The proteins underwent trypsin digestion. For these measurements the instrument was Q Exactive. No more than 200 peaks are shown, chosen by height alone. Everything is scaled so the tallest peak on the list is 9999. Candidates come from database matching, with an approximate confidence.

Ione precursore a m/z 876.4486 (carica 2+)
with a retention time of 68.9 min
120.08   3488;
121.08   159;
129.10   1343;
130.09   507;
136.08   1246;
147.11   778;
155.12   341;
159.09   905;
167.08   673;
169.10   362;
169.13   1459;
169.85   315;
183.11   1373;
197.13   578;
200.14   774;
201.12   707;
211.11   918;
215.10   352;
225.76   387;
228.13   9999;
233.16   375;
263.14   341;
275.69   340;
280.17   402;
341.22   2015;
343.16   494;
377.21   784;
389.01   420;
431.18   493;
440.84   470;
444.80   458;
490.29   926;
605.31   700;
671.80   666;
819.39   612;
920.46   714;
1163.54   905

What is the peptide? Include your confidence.
LNLFTGWTDVDLTEK
ID confidence: near certain

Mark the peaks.
147.11 (y1), 377.21 (y3), 490.29 (y4), 605.31 (y5), 920.46 (y8), 1163.54 (y10), 228.13 (b2), 341.22 (b3), 129.10 (y1-H2O), 130.09 (y1-NH3), 211.11 (b2-NH3), 200.14 (a2), 215.10 (int(DV)), 431.18 (int(TDVD)), 120.08 (imm F), 159.09 (imm W)

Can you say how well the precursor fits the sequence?
The m/z should be 876.4462 in theory, so the error is +2.8 ppm.

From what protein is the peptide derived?
2,3-bisphosphoglycerate-dependent phosphoglycerate mutase (gpmA, S6A5A8, Treponema pedis), residues 16 to 30.

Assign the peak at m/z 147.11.
The peak at m/z 147.11 is y1: the last residue (K), charge 1+.